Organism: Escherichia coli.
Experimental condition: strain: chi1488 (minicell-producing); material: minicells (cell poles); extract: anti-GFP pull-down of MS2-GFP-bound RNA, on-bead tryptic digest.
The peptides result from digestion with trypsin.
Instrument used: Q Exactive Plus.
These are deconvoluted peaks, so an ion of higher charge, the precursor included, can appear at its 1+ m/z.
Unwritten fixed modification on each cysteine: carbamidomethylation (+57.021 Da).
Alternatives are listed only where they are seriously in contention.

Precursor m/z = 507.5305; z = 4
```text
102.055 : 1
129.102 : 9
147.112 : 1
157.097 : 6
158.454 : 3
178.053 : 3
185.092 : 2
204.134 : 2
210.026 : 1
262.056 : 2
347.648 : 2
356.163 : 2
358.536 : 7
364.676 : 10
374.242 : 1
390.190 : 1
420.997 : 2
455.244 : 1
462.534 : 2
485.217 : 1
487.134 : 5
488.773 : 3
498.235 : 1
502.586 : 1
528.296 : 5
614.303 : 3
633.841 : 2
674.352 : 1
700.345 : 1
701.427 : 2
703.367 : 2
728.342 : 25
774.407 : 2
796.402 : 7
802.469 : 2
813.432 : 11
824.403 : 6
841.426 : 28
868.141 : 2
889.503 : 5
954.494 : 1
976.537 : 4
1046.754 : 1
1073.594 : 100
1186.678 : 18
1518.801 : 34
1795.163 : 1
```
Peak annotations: y1+ 147.112, y2+ 204.134, y4+ 374.242, y8+ 701.427, y9+ 802.469, y10+ 889.503, y11+ 976.537, y11++ 488.773, y12+ 1073.594, y12+++ 358.536, y13+ 1186.678, b7+ 614.303, b8+ 728.342, b8++ 364.676, b9+ 841.426, b10+ 954.494, y1-H2O+ 129.102, y12-H2O++ 528.296, b8-NH3++ 356.163, b9-NH3+ 824.403, a8+ 700.345, a9+ 813.432, internal VG 157.097, internal PS 185.092
Matches:
1. GGRGASQNIIPSSTGAAKAVGK, firm
Elemental formula: C84H147N29O29 | Protein match: Glyceraldehyde-3-phosphate dehydrogenase A (gapA, P0A9B4) | Position in protein: 196-217 | Species: Escherichia coli | Precursor neutral mass: 2026.093 Da